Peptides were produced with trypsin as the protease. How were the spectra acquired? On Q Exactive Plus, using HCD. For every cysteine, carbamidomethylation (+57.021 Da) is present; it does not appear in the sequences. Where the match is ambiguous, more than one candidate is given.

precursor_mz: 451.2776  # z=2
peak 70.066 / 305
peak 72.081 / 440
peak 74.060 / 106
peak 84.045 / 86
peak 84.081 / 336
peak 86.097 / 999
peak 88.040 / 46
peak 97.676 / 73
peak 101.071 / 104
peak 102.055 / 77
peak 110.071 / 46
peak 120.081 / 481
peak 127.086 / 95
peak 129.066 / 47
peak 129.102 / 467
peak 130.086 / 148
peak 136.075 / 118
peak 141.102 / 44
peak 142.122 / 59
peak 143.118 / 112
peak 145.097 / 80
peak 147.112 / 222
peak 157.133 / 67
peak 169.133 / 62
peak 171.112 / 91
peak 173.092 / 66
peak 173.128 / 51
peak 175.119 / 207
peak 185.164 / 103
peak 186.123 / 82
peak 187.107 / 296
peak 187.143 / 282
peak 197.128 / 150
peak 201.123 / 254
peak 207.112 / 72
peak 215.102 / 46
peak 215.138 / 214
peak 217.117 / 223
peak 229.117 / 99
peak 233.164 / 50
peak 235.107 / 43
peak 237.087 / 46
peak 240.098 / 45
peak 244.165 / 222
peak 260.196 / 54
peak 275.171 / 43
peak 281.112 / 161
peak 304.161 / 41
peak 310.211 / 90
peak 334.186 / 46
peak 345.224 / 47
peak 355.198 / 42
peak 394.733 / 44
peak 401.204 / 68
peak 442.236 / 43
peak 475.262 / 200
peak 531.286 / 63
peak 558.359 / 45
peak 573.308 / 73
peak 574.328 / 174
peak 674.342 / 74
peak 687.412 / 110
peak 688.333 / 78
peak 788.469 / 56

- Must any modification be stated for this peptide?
  Yes, this peptide carries deamidation on N6.

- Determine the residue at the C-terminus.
  That is lysine (K).

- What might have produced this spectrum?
  ITLVGN[+0.9840]RK
ID confidence: 90%

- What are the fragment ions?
  Imm-L/I: 86.097
y1-H2O: 129.102
Imm-V: 72.081
Imm-K-NH3: 84.081
a2: 187.143
y1: 147.112
b2: 215.138
y4: 475.262
y5: 574.328
b2-H2O: 197.128
y1-NH3: 130.086
y6: 687.412
Imm-T: 74.060
b3-H2O: 310.211
y7++: 394.733

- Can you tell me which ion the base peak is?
  The peak at m/z 86.097 comes from Imm-L/I, that is, the immonium ion of leucine or isoleucine.

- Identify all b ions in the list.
  b2.